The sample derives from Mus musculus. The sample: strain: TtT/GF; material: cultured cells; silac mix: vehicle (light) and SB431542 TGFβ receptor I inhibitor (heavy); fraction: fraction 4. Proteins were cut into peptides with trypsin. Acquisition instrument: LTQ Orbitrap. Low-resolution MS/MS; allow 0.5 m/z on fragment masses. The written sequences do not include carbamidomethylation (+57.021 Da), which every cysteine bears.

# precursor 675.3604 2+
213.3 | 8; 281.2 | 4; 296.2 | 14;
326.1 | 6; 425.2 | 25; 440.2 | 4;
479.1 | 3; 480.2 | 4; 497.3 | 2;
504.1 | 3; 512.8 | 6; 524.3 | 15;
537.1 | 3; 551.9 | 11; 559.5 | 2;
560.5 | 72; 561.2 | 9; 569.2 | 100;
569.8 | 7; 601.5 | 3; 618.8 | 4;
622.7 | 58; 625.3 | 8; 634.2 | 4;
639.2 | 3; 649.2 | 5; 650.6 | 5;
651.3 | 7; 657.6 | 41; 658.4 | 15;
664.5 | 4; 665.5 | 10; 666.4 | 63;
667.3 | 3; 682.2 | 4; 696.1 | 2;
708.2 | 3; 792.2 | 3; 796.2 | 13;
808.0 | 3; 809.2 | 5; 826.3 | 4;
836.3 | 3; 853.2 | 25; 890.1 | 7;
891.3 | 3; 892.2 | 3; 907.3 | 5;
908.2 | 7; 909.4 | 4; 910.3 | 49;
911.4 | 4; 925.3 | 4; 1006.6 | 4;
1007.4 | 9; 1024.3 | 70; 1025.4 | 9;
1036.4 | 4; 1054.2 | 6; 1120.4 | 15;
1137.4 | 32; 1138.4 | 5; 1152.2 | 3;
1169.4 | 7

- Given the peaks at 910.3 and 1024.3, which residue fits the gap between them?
  With a residue mass of 114.0, asparagine (N) matches the gap of 114.0.

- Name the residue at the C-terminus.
  Arginine (R).

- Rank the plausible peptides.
  LVINGGNGTVEDR(+6)
P(correct): 99%

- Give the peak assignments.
  - 569.2: y11²⁺
- 560.5: y11-H2O²⁺
- 1024.3: y10
- 666.4: precursor-H2O²⁺
- 910.3: y9
- 1137.4: y11
- 853.2: y8
- 425.2: y3
- 524.3: y4
- 1120.4: y11-NH3
- 296.2: y2
- 796.2: y7
- 1025.4: y10 iso1
- 1007.4: y10-NH3
- 213.3: b2
- 625.3: y5
- 651.3: b7-NH3
- 512.8: y10²⁺
- 326.1: b3
- 1138.4: y11 iso1
- 911.4: y9 iso1
- 1036.4: b11-H2O
- 682.2: y6
- 618.8: y12²⁺
- 440.2: b4
- 480.2: b5-NH3
- 826.3: b9
- 479.1: b5-H2O
- 836.3: y8-NH3
- 497.3: b5

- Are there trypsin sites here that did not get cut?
  No site was missed.

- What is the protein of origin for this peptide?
  CD44 antigen (Cd44, P15379), residues 718 to 730.